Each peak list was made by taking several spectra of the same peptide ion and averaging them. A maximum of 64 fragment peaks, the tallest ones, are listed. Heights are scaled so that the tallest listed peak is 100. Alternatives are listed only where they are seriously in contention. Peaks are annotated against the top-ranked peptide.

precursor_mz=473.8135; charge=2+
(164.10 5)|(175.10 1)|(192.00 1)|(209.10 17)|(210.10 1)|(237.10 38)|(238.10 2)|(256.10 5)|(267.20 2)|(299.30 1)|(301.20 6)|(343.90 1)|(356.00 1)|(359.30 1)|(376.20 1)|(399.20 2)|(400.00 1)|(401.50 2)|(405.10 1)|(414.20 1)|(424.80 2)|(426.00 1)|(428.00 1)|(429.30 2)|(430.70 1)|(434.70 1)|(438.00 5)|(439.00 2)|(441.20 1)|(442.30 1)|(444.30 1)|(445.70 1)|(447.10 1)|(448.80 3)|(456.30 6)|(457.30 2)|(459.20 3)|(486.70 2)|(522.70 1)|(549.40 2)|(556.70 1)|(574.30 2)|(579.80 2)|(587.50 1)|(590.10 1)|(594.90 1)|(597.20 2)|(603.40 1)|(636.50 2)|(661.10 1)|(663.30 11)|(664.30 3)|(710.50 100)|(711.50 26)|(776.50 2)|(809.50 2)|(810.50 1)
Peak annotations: [(710.50, "y6"), (237.10, "b2"), (711.50, "y6 13C"), (209.10, "a2"), (809.50, "y7"), (810.50, "y7 13C")]
Peptide: HVPVILLR, leaning

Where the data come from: The sample originates from Schizosaccharomyces pombe. Frag. method: CID. The fragment scans are low resolution (about ±0.5 m/z).